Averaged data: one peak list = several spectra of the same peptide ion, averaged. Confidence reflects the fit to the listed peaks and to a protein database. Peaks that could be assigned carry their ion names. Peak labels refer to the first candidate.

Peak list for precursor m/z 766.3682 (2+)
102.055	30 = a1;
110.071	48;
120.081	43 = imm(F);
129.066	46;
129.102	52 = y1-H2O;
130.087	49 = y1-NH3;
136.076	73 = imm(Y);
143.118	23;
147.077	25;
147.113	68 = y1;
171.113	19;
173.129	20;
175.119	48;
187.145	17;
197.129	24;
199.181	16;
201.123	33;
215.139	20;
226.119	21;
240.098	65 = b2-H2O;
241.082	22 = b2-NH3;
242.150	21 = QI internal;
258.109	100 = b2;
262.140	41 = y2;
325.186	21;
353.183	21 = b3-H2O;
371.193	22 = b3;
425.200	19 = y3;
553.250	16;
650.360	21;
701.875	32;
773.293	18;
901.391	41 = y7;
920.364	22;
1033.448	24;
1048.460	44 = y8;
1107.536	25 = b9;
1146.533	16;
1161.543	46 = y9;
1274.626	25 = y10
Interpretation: EQIIFPEIDYDK, carrying a sodium ion in place of a proton (+21.982 Da) at an undetermined site
How sure: secure
Alternatives: none close
Protein match: Large ribosomal subunit protein uL5 (rplE, P62399); Residues: 134-145; Species: Escherichia coli

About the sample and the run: The sample analysed here came from Escherichia coli. Fragmentation type: HCD.